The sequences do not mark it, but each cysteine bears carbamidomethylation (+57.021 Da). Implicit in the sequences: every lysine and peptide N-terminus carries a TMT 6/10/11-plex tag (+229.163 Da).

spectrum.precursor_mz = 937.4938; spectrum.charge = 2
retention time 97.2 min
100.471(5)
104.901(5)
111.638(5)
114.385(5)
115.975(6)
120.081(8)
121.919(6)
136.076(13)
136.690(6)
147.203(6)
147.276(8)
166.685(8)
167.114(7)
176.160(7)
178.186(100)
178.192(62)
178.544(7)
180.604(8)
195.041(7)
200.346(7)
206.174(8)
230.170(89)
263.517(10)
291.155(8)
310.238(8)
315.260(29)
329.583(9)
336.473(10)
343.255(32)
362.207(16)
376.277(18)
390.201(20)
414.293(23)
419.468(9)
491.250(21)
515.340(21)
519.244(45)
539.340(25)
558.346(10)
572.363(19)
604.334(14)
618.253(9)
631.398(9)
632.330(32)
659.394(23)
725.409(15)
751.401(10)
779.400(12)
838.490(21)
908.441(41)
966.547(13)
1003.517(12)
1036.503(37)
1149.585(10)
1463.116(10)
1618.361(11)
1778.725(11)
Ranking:
1. CELFEQLGEYK (0.99)
Modified residues: only the fixed ones
Calculated mass: 1872.9697 Da
Precursor error: +1.8 ppm
Bond coverage: 9 of 10
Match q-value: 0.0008
Species: Homo sapiens
Precursor neutral mass: 1872.973 Da
Cleavage: one end was not made by the enzyme
Order not fixed by the main ion series: G8-E9
Fragment assignments:
* 120.081 = imm(F)
* 136.076 = imm(Y)
* 230.170 = cleaved tag
* 362.207 = a(1)
* 376.277 = y(1)
* 390.201 = b(1)
* 491.250 = a(2)
* 519.244 = b(2)
* 539.340 = y(2)
* 604.334 = a(3)
* 632.330 = b(3)
* 725.409 = y(4)
* 751.401 = a(4)
* 779.400 = b(4)
* 838.490 = y(5)
* 908.441 = b(5)
* 966.547 = y(6)
* 1036.503 = b(6)
* 1149.585 = b(7)

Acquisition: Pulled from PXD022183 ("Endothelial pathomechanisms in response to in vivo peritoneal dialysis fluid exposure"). Source species: Homo sapiens. The peptides result from digestion with trypsin. The fragmentation method was HCD, and the measurements were made on Q Exactive.